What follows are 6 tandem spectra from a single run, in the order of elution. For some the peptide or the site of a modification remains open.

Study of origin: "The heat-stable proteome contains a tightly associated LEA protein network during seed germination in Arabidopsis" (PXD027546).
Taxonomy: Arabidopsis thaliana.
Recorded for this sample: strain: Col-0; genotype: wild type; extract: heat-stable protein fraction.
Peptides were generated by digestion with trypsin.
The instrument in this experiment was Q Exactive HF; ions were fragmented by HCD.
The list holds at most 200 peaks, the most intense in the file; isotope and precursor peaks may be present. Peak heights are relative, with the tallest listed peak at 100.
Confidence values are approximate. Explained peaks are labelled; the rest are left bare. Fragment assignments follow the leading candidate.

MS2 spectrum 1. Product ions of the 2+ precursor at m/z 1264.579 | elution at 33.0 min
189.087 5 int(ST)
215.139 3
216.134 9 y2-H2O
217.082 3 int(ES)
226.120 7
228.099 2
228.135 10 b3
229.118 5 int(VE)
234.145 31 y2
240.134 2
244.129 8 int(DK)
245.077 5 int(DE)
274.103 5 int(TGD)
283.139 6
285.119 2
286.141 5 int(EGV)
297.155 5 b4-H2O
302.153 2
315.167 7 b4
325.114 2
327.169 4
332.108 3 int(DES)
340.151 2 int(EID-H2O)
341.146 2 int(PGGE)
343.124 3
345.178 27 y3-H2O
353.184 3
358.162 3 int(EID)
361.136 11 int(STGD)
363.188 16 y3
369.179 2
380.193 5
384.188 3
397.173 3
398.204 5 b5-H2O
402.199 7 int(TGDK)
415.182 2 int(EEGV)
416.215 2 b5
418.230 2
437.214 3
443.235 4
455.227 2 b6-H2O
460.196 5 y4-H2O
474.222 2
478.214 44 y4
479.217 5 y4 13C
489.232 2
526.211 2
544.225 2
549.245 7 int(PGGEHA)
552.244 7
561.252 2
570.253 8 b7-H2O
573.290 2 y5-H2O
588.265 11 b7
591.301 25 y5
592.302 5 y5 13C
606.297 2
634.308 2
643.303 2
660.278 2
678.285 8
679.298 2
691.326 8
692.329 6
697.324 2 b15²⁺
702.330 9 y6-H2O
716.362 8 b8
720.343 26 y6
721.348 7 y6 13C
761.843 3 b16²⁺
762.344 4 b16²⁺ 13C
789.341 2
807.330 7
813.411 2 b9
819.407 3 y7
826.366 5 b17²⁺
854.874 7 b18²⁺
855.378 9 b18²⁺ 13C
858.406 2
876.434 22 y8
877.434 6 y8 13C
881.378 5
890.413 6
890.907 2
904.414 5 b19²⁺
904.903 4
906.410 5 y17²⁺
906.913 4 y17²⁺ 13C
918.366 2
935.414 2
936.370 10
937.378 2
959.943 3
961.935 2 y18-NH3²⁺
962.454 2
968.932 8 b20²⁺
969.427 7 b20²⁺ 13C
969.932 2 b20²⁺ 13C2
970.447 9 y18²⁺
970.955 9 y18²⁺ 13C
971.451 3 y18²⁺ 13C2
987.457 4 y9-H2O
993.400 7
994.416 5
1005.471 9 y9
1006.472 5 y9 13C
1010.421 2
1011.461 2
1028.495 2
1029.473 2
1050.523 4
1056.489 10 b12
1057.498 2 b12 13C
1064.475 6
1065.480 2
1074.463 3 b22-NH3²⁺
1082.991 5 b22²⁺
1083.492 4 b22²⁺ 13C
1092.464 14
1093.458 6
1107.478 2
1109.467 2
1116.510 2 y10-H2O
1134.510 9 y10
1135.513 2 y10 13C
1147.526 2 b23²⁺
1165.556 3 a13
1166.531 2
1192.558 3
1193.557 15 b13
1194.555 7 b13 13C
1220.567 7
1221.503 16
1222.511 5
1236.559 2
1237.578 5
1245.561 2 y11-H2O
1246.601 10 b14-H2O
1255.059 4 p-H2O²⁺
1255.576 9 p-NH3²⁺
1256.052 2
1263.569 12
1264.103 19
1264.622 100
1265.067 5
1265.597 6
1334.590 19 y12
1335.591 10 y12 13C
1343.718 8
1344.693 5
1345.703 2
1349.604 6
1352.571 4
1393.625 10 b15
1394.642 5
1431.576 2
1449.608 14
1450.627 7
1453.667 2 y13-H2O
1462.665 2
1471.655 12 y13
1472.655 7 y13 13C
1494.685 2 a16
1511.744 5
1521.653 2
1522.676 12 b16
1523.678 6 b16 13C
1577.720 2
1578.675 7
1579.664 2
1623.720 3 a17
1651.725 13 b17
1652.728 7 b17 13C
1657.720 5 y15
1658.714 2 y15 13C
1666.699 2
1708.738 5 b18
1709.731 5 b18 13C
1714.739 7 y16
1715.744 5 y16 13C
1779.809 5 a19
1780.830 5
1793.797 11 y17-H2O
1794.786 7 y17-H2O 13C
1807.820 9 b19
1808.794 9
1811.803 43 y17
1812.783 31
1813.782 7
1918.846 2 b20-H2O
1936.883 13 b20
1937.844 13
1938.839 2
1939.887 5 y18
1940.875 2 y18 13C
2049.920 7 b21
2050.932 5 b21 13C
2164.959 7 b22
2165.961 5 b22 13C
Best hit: GGLSTGDKPGGEHAEEEGVEIDESK isolated at M+1
Confidence: confident
Other possibilities: nothing close
Neutral mass: 2527.143 Da (M+1 peak)
Residues whose order the peaks leave open: G1-L3, G6-D7, G11-E12, A14-E15, S24-K25

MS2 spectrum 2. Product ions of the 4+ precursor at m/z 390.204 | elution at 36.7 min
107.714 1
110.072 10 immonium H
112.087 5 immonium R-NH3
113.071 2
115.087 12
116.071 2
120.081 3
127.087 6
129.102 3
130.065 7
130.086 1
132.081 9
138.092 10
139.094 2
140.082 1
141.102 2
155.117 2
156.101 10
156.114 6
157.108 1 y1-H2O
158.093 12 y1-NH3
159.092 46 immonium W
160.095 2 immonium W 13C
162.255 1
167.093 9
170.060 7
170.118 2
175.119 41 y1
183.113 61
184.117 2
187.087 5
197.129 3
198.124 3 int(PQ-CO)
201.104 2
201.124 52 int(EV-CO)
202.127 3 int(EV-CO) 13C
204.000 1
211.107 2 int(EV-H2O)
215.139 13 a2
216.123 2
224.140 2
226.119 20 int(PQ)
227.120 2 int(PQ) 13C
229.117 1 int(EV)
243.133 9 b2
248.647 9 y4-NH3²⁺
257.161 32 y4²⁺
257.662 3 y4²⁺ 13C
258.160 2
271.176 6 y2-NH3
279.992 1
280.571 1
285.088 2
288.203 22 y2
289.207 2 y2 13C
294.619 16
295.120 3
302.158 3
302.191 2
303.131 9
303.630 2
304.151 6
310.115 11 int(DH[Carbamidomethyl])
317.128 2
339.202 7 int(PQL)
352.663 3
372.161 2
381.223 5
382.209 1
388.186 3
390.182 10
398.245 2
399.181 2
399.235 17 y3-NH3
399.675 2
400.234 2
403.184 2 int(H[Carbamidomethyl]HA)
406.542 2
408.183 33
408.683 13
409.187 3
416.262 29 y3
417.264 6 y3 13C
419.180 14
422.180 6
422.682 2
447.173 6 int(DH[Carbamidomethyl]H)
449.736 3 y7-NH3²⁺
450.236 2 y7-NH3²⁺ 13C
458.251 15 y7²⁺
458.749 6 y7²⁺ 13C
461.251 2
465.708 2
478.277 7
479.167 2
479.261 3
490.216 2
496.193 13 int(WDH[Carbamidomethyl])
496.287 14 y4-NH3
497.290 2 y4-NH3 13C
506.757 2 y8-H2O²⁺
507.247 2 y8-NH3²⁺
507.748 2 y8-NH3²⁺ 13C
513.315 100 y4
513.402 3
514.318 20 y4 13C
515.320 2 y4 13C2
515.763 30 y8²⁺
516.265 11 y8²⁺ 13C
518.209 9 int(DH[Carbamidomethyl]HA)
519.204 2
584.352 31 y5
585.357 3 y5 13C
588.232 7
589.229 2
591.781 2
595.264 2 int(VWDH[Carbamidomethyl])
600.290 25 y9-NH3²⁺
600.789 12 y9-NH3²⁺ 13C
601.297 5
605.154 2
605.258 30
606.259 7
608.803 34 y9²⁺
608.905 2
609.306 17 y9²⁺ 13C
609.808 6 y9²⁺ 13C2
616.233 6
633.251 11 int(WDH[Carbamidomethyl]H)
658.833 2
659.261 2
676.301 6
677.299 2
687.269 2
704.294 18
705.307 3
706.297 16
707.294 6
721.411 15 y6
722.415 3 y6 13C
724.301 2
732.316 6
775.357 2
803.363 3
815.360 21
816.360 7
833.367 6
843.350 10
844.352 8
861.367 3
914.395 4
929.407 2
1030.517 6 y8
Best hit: IEVWDH[Carbamidomethyl]HAPQLR
Confidence: likely
Other possibilities: nothing close
Neutral mass: 1556.787 Da

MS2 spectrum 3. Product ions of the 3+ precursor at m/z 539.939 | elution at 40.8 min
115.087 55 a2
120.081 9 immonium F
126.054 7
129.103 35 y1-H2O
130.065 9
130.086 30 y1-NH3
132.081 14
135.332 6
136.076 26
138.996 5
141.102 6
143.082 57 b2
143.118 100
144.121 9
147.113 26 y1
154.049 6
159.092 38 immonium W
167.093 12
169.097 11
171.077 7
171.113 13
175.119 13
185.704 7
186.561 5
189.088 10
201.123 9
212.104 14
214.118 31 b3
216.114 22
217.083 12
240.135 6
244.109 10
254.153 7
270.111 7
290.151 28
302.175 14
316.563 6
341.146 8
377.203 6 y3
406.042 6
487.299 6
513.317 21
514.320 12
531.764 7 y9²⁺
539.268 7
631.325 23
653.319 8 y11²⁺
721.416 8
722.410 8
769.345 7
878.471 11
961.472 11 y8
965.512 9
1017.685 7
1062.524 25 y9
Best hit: AAAVGWTAAH[Carbamidomethyl]FTTEK
Confidence: likely
Other possibilities: nothing close
Neutral mass: 1616.795 Da

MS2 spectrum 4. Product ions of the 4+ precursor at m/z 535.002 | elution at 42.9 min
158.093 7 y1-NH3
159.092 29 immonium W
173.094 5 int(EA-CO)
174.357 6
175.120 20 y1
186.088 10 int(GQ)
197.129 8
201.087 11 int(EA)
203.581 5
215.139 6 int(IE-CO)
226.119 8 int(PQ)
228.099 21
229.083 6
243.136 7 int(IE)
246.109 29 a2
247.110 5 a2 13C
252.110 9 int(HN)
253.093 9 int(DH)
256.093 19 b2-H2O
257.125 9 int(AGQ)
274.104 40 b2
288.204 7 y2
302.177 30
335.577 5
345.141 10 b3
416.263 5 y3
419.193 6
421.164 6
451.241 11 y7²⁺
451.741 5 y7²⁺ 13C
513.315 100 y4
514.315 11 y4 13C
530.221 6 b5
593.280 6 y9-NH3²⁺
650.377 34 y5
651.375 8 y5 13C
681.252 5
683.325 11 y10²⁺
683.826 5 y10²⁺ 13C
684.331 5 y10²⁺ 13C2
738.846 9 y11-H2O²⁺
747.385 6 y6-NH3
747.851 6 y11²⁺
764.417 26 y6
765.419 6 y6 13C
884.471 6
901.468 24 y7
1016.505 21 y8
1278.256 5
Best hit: [Carbamidomethyl]-SEAGQIEYWDHNHPQLR
Confidence: possible
Other possibilities: SE[Carbamidomethyl]AGQIEYWDHNHPQLR (unlikely)
Neutral mass: 2135.979 Da

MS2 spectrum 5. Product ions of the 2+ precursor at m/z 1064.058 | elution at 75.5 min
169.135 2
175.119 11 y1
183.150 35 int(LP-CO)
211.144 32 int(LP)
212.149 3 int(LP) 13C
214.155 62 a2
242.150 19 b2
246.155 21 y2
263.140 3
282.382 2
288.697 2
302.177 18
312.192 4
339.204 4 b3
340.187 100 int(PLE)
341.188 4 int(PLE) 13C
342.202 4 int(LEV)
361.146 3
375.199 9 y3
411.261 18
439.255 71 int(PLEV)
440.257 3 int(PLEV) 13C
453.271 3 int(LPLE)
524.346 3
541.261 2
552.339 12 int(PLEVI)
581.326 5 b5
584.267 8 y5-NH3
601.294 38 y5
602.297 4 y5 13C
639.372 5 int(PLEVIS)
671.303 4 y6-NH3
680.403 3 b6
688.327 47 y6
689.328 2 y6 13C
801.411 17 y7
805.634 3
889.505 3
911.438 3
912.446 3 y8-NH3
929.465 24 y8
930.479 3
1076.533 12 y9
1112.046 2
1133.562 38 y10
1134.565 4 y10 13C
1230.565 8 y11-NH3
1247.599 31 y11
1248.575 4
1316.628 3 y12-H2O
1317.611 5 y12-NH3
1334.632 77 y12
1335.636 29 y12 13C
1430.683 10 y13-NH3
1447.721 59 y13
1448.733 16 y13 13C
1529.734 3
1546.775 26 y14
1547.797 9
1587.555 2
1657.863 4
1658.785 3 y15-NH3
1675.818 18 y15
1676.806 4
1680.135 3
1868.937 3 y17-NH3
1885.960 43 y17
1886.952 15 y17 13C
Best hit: [Carbamidomethyl]-ALPLEVISNGFQISPEEAR
Confidence: possible
Other possibilities: nothing close
Neutral mass: 2126.101 Da

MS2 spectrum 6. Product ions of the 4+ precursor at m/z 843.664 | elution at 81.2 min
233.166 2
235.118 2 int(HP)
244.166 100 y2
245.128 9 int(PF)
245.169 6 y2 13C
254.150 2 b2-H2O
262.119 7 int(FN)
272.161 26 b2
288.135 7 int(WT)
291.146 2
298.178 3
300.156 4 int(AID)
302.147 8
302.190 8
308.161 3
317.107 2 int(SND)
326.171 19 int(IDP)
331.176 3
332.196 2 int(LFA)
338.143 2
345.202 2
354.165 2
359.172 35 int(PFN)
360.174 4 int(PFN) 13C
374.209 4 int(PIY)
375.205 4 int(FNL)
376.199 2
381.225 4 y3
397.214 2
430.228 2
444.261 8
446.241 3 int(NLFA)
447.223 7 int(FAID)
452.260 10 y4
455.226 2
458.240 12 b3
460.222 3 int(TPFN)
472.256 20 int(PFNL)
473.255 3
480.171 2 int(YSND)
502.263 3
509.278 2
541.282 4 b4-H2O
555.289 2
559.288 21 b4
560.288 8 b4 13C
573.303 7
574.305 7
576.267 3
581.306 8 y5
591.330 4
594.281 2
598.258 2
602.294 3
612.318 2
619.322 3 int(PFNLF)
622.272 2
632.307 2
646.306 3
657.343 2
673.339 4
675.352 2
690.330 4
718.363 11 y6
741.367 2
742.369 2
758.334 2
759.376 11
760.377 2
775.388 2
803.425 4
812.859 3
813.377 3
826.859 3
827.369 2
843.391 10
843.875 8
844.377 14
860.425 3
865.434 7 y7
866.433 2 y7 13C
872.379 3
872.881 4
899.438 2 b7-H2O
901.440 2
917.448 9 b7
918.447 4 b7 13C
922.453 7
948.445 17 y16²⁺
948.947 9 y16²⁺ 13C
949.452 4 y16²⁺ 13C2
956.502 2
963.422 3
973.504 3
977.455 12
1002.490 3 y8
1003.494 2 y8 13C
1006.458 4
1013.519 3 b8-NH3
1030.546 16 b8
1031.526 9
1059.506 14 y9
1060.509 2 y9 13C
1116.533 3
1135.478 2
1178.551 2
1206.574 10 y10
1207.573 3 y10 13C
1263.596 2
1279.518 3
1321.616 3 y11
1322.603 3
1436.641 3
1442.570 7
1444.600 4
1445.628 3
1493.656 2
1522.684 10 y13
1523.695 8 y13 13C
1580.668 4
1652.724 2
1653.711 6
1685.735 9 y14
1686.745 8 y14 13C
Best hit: [Carbamidomethyl]-TLWTPFNLFAIDPIYSNDFGHFHEAHPK
Confidence: likely
Other possibilities: nothing close
Neutral mass: 3370.627 Da